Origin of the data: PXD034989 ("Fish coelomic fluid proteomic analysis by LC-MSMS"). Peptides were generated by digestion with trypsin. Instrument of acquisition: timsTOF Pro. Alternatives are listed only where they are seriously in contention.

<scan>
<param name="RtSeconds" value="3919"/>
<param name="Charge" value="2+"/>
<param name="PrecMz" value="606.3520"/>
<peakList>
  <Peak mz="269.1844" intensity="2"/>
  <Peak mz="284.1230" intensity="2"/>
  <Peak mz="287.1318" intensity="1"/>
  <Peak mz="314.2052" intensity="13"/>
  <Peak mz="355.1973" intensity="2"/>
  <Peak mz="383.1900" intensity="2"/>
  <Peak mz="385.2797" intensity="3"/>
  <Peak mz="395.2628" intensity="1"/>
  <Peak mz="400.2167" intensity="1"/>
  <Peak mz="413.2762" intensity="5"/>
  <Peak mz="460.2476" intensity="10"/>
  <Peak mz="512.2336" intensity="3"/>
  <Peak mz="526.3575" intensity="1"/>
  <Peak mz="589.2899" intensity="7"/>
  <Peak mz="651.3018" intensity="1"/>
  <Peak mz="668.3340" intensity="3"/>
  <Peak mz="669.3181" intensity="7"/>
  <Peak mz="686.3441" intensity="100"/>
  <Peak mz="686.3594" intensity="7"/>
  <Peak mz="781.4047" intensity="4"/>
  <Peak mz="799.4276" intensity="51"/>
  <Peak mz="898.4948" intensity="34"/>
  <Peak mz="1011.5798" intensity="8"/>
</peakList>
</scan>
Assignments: 460.2476 -> y4, 589.2899 -> y5, 686.3441 -> y6, 799.4276 -> y7, 400.2167 -> y7^2, 898.4948 -> y8, 1011.5798 -> y9, 314.2052 -> b3, 413.2762 -> b4, 526.3575 -> b5, 287.1318 -> y2-NH3, 668.3340 -> y6-H2O, 669.3181 -> y6-NH3, 395.2628 -> b4-H2O, 385.2797 -> a4, 284.1230 -> internal-PEG, 383.1900 -> internal-PEGV, 512.2336 -> internal-PEGVE
Peptide candidates:
1. SLLVLPEGVER: 99%
Molecular formula: C54H94N14O17
Monoisotopic mass: 1210.6921 Da
Intensity explained: 94%
Residues the ladder does not order: S1-L2, G8-R11